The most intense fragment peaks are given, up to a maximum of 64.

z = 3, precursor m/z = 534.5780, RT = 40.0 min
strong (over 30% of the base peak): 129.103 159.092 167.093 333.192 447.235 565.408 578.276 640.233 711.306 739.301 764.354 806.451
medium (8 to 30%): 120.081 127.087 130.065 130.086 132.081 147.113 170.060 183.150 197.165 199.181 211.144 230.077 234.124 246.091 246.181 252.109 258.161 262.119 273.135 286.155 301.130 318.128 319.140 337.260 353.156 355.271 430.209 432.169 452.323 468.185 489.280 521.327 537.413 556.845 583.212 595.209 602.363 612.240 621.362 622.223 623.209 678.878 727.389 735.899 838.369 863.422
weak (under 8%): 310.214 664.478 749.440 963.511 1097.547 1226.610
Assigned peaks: 129.103 y1-18; 130.086 y1-17; 147.113 y1; 159.092 imm W; 167.093 a1; 246.091 internal MN; 252.109 b2; 258.161 internal VW-28; 273.135 internal NW-28; 286.155 internal VW; 301.130 internal NW; 318.128 internal WM; 333.192 y2; 353.156 b3; 430.209 y3-17; 432.169 internal WMN; 447.235 y3; 468.185 b4; 578.276 y4; 583.212 b5; 612.240 a6; 622.223 b6-18; 640.233 b6; 711.306 a7; 739.301 b7; 764.354 y5; 838.369 b8; 863.422 y6
Top hit: (+57.02)-HGTDDGVVWMNWK - 0.50; else H(+57.02)GTDDGVVWMNWK - 0.25
Precursor neutral mass: 1600.712 Da

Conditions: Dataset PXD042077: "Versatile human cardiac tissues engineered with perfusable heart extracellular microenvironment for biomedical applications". Organism: Sus scrofa domesticus. The sample: material: decellularized heart extracellular matrix hydrogel. The protein sample was treated with trypsin for digestion. Fragmentation was carried out by HCD, with Q Exactive HF as the instrument.